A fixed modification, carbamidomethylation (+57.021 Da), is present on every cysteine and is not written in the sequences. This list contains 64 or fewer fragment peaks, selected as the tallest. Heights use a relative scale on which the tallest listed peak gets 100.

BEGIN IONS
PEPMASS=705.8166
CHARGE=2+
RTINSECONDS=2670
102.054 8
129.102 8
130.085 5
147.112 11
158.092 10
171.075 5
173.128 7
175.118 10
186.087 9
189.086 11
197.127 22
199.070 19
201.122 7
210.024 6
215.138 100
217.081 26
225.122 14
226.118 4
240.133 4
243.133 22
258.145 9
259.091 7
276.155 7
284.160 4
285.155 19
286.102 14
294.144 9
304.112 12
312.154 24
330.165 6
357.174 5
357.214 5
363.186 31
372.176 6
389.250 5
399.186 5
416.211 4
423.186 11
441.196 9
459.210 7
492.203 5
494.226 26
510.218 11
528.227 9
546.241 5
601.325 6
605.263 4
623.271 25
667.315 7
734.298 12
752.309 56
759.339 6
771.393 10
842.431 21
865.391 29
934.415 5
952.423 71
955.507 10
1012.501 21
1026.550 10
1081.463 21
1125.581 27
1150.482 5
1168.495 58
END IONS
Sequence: ELSESIEEMSEK
Chance of being right: 0.99
Lower-ranked matches: none in contention
Modifications: none
Calculated mass: 1409.6232 Da
Precursor error: -3.2 ppm
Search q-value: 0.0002
Precursor neutral mass: 1409.619 Da
Ions assigned:
102.054 → a1
129.102 → y1-18
130.085 → y1-17
147.112 → y1
173.128 → LS-28 internal
189.086 → SE-28 internal
199.070 → SE-18 internal
201.122 → LS internal
215.138 → a2
217.081 → SE internal
225.122 → b2-18
243.133 → b2
258.145 → y2-18
259.091 → EE internal
276.155 → y2
286.102 → SES-18 internal
304.112 → SES internal
312.154 → b3-18
330.165 → b3
363.186 → y3
372.176 → IEE internal
441.196 → b4-18
459.210 → b4
494.226 → y4
528.227 → b5-18
546.241 → b5
605.263 → y5-18
623.271 → y5
734.298 → y6-18
752.309 → y6
865.391 → y7
934.415 → y8-18
952.423 → y8
1081.463 → y9
1150.482 → y10-18
1168.495 → y10

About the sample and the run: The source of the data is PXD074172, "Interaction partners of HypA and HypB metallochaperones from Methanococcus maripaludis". Species sampled: Methanococcus maripaludis. The sample: material: Strep-Tactin affinity-purified protein complexes. The proteins had been digested by trypsin. Acquisition instrument: Orbitrap Fusion Lumos.